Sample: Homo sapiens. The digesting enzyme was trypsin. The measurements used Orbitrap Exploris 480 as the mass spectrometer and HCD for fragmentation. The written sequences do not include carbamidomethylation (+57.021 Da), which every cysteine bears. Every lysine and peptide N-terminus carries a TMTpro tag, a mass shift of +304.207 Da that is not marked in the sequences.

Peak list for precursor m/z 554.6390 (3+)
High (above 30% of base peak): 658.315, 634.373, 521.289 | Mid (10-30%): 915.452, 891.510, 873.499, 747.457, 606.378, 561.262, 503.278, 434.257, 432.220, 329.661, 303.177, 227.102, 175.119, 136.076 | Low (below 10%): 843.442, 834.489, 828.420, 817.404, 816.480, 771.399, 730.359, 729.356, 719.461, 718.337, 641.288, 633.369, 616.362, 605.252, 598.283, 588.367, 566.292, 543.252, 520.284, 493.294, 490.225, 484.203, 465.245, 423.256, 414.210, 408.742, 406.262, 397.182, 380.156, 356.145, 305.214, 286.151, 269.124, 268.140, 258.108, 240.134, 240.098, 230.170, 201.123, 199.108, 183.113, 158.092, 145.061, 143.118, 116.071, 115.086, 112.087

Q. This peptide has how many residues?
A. 12 amino acid residues.

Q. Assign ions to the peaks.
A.
mz,ion
175.119,y1+ +R
303.177,y2+ +Q
432.220,y3+ +E
561.262,y4+ +E
658.315,y5+ +P
329.661,y5++
771.399,y6+ +I
828.420,y7+ +G
915.452,y8+ +S
434.257,b1+ +E
521.289,b2+ +S
634.373,b3+ +L
747.457,b4+ +L
834.489,b5+ +S
891.510,b6+ +G
158.092,y1-NH3+
286.151,y2-NH3+
414.210,y3-H2O+
543.252,y4-H2O+
641.288,y5-NH3+
503.278,b2-H2O+
616.362,b3-H2O+
816.480,b5-H2O+
873.499,b6-H2O+
406.262,a1+
493.294,a2+
606.378,a3+
719.461,a4+
145.061,int. SG
183.113,int. SL-H2O
199.108,int. PE-CO
201.123,int. SL
227.102,int. PE
240.098,int. EQ-H2O
258.108,int. EQ
356.145,int. PEE
484.203,int. PEEQ
112.087,imm R-NH3
305.214,tag ion

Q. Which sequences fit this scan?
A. ESLLSGIPEEQR, 0.99
Apparently also in the isolation window: CTYLVLDEADR, charge 3, m/z 553.62; its peaks: y4+ 490.225, b2+ 566.292, y5+ 605.252, y6+ 718.337, b3+ 729.356, y7+ 817.404